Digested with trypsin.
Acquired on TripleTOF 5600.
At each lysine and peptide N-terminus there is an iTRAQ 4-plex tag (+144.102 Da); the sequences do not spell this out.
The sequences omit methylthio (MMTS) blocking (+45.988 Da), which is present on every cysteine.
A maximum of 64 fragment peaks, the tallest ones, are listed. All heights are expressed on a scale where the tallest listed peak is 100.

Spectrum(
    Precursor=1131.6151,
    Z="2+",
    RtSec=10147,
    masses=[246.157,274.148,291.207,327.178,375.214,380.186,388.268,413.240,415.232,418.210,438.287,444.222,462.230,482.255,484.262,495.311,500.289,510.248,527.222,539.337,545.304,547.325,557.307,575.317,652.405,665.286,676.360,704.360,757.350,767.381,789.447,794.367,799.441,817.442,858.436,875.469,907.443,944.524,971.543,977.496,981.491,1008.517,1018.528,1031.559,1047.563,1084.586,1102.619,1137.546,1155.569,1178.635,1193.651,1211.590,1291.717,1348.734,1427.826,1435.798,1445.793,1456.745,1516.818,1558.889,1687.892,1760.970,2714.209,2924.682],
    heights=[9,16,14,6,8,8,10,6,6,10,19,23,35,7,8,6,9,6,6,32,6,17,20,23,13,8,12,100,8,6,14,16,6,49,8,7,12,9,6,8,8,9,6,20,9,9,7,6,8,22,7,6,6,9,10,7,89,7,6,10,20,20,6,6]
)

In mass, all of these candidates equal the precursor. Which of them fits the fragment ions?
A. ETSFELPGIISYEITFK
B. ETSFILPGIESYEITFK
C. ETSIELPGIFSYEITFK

Best fit: C

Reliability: 99%
Fragment annotation: 438.29 = y2 +FK, 539.34 = y3 +T, 652.41 = y4 +I, 944.52 = y6 +YE, 1031.56 = y7 +S, 1178.64 = y8 +F, 1291.72 = y9 +I, 1348.73 = y10 +G, 1445.79 = y11 +P, 1558.89 = y12 +L, 1687.89 = y13 +E, 274.15 = b1 +E, 462.23 = b3 +TS, 575.32 = b4 +I, 704.36 = b5 +E, 817.44 = b6 +L, 1084.59 = b9 +PGI, 444.22 = b3-H2O, 557.31 = b4-H2O, 799.44 = b6-H2O, 246.16 = a1, 547.33 = a4, 789.45 = a6, 415.23 = internal PGIF